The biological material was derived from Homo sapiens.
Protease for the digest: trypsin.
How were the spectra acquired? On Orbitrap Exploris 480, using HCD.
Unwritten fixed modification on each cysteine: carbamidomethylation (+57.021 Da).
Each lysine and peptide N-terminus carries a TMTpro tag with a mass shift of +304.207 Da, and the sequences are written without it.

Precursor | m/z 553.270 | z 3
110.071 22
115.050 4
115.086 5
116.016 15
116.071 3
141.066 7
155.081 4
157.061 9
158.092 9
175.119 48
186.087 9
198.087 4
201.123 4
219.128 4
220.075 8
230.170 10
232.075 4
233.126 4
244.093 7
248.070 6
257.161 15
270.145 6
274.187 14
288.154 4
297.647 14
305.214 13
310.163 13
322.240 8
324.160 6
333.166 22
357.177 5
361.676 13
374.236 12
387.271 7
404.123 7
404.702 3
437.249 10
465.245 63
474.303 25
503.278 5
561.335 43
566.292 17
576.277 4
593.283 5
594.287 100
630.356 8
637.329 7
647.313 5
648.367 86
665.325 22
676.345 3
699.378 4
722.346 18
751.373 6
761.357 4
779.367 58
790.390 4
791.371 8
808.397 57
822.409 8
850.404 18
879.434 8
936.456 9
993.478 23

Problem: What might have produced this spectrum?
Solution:
#1 CEAGGACSSSIVR [99%]

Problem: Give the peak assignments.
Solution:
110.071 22 none
115.050 4 internal-GG
115.086 5 none
116.016 15 none
116.071 3 none
141.066 7 none
155.081 4 none
157.061 9 none
158.092 9 y1-NH3
175.119 48 y1
186.087 9 internal-AGG
198.087 4 none
201.123 4 internal-SI
219.128 4 none
220.075 8 internal-CS-CO
230.170 10 none
232.075 4 internal-AC
233.126 4 none
244.093 7 none
248.070 6 internal-CS
257.161 15 y2-NH3
270.145 6 internal-SSI-H2O
274.187 14 y2
288.154 4 internal-SSI
297.647 14 none
305.214 13 tag ion
310.163 13 none
322.240 8 none
324.160 6 none
333.166 22 none
357.177 5 none
361.676 13 none
374.236 12 none
387.271 7 y3
404.123 7 none
404.702 3 y7^2+
437.249 10 a1
465.245 63 b1
474.303 25 y4
503.278 5 none
561.335 43 y5
566.292 17 a2
576.277 4 b2-H2O
593.283 5 none
594.287 100 b2
630.356 8 y6-H2O
637.329 7 a3
647.313 5 b3-H2O
648.367 86 y6
665.325 22 b3
676.345 3 none
699.378 4 none
722.346 18 b4
751.373 6 a5
761.357 4 b5-H2O
779.367 58 b5
790.390 4 y7-H2O
791.371 8 y7-NH3
808.397 57 y7
822.409 8 a6
850.404 18 b6
879.434 8 y8
936.456 9 y9
993.478 23 y10

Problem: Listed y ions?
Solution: y1, y2, y3, y4, y5, y6, y7, y8, y9 and y10.

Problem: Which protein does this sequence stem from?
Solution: Obscurin (OBSCN, Q5VST9), residues 3167 to 3179.

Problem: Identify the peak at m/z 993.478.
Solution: m/z 993.478 is y10: the last 10 residues (GGACSSSIVR), charge 1+.

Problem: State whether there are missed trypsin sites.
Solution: Zero.